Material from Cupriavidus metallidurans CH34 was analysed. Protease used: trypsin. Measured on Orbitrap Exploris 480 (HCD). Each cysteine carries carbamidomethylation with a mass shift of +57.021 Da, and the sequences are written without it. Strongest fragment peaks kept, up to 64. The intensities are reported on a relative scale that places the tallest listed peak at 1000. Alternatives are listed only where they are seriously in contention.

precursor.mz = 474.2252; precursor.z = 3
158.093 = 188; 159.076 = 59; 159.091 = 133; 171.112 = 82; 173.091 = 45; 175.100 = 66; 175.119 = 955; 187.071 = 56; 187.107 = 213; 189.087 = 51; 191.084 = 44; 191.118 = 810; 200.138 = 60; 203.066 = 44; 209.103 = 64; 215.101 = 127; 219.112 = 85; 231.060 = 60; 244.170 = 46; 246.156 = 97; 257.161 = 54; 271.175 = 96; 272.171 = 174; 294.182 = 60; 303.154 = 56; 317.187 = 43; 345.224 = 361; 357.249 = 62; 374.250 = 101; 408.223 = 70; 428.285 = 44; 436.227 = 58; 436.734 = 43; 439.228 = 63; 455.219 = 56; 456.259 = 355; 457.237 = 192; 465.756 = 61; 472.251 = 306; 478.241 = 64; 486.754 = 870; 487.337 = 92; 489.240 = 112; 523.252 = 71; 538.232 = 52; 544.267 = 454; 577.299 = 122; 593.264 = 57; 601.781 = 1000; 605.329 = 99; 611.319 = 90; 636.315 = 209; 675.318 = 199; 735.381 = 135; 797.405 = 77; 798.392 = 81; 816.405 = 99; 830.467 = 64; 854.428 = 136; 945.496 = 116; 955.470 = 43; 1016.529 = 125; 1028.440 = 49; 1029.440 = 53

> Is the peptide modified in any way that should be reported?
None to report.

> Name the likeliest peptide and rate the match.
AFDDTGWRPAER (99%)

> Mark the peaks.
| m/z | ion |
|---|---|
| 158.093 | y1-NH3 |
| 159.076 | internal-TG |
| 159.091 | immonium W |
| 175.119 | y1 |
| 191.118 | a2 |
| 203.066 | internal-DD-CO |
| 219.112 | b2 |
| 231.060 | internal-DD |
| 436.227 | y7++ |
| 455.219 | y4-NH3 |
| 472.251 | y4 |
| 478.241 | y8-NH3++ |
| 486.754 | y8++ |
| 544.267 | y9++ |
| 593.264 | y10-NH3++ |
| 601.781 | y10++ |
| 611.319 | y5-NH3 |
| 675.318 | y11++ |
| 797.405 | y6-NH3 |
| 854.428 | y7-NH3 |
| 955.470 | y8-NH3 |
| 1029.440 | b9-NH3 |

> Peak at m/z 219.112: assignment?
m/z 219.112 is b2: the first 2 residues (AF), charge 1+.